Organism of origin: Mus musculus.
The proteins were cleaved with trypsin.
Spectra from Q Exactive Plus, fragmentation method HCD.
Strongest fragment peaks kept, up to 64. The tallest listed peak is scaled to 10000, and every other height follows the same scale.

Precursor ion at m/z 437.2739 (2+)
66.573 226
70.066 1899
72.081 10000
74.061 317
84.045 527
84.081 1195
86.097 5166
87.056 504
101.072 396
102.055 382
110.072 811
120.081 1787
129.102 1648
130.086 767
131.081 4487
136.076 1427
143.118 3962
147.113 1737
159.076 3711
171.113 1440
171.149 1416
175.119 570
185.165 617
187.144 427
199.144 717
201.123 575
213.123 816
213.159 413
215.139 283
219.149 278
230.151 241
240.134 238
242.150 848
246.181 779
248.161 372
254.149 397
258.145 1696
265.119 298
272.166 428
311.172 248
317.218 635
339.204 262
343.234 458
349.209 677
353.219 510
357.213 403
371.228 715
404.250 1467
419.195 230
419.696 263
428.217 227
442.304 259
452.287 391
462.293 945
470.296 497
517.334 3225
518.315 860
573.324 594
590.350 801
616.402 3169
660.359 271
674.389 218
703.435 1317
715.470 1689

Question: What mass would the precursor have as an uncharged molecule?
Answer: The expression (m/z − 1.00728) × 2 evaluates to 872.533 Da.

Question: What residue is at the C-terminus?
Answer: That is lysine (K).

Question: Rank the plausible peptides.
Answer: {"SAVVLSAVK": "very high"}

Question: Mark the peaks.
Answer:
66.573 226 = none
70.066 1899 = none
72.081 10000 = V immonium
74.061 317 = none
84.045 527 = none
84.081 1195 = K-NH3 immonium
86.097 5166 = L/I immonium
87.056 504 = none
101.072 396 = none
102.055 382 = none
110.072 811 = none
120.081 1787 = none
129.102 1648 = y1-H2O
130.086 767 = y1-NH3
131.081 4487 = a2
136.076 1427 = none
143.118 3962 = int AV-CO
147.113 1737 = y1
159.076 3711 = b2
171.113 1440 = int AV
171.149 1416 = int VV-CO
175.119 570 = none
185.165 617 = int VL-CO
187.144 427 = none
199.144 717 = int VV
201.123 575 = int LS
213.123 816 = none
213.159 413 = int VL
215.139 283 = none
219.149 278 = none
230.151 241 = a3
240.134 238 = b3-H2O
242.150 848 = none
246.181 779 = y2
248.161 372 = none
254.149 397 = none
258.145 1696 = b3
265.119 298 = none
272.166 428 = none
311.172 248 = none
317.218 635 = y3
339.204 262 = b4-H2O
343.234 458 = none
349.209 677 = none
353.219 510 = none
357.213 403 = b4
371.228 715 = int VLSA
404.250 1467 = y4
419.195 230 = none
419.696 263 = none
428.217 227 = none
442.304 259 = a5
452.287 391 = b5-H2O
462.293 945 = none
470.296 497 = b5
517.334 3225 = y5
518.315 860 = none
573.324 594 = none
590.350 801 = none
616.402 3169 = y6
660.359 271 = none
674.389 218 = none
703.435 1317 = none
715.470 1689 = y7

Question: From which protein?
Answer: AP-1 complex subunit beta-1 (Ap1b1, O35643), residues 253 to 261 (other genes whose proteins hold it: 1).

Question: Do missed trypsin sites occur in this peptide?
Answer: Missed cleavages: none.